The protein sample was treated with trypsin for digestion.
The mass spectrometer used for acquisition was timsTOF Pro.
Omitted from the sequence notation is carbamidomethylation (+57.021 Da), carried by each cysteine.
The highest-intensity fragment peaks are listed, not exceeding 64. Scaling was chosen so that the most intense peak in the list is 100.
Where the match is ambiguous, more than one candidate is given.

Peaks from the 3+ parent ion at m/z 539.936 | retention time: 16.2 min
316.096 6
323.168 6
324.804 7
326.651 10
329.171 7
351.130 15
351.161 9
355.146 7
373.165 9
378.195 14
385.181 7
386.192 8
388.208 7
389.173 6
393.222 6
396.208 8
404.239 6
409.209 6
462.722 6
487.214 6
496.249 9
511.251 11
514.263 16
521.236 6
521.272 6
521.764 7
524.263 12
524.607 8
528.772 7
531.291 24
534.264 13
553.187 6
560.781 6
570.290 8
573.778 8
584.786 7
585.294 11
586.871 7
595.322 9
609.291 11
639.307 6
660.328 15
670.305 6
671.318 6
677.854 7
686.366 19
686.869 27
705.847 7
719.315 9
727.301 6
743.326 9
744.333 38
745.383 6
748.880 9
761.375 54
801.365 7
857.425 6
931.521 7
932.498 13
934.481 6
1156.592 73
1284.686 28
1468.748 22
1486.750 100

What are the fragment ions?
ion	m/z
b3-H2O	316.096
internal QQQ	385.181
internal TEQQ	487.214
y4-NH3	514.263
y9-H2O++	521.272
y9-NH3++	521.764
y4	531.291
parent-NH3+++	534.264
y10-NH3++	570.290
y5	660.328
y12-NH3++	677.854
y12++	686.366
y12++ isotope	686.869
b7-NH3	727.301
b7	744.333
y6	761.375
b8	857.425
y10	1156.592
y11	1284.686
y13-H2O	1468.748
y13	1486.750

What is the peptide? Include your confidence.
MDSKPQGLTEQQQK, probability 0.99

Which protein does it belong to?
DUF5655 domain-containing protein (CCNA_02556, A0A0H3CAY4), residues 1 to 14.

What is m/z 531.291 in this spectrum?
m/z 531.291 = y4; the last 4 residues (QQQK), charge 1+.

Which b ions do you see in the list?
b7 and b8.

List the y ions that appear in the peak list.
y4, y5, y6, y10, y11, y12 and y13.